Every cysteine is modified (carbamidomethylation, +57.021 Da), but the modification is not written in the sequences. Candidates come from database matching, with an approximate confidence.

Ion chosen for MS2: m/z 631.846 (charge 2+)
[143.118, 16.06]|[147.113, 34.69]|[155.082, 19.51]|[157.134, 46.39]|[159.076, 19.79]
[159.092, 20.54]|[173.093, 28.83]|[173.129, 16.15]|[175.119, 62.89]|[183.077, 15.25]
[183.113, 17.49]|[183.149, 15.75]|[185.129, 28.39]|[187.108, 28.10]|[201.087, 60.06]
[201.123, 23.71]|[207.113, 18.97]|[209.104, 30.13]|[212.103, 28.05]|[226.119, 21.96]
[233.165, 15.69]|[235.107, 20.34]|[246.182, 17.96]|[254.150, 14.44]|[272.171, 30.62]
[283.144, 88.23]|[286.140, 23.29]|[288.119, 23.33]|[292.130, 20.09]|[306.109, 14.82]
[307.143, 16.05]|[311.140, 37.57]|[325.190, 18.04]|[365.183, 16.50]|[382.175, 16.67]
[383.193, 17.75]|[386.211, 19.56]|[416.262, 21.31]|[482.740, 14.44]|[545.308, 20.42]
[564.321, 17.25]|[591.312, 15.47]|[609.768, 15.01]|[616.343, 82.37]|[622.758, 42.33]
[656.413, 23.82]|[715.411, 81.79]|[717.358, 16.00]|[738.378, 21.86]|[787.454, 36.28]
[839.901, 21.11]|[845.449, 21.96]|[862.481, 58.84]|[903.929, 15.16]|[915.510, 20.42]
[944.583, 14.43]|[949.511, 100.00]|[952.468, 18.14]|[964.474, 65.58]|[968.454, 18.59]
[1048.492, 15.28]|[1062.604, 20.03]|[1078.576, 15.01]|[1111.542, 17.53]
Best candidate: EALSFVAELQR (confidence 99%)
Explained intensity: 33%; Bond coverage: 8 of 10; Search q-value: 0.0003; From protein: Malate synthase (MLS, Q9LZC3); Species: Arabidopsis thaliana; Precursor neutral mass: 1261.677 Da; Order not shown by the fragments: E1-A2, L9-Q10
Peak identities: y1 175.12, y3 416.26, y4 545.31, y5 616.34, y6 715.41, y7 862.48, y8 949.51, y9 1062.60, b2 201.09, y7-NH3 845.45, b2-H2O 183.08, b4-H2O 383.19, a2 173.09
Further peaks fit a co-eluting peptide: FYAISAEFPEFSNKDK, 3+, precursor 631.64. Ions: y1 147.11, b2 311.14, b3 382.18, y5 591.31, y6 738.38, y8 964.47, y9 1111.54

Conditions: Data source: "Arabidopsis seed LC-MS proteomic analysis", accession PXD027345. The sample was prepared from Arabidopsis thaliana. Proteolytic enzyme: trypsin. MS instrument: Q Exactive HF | fragmentation: HCD.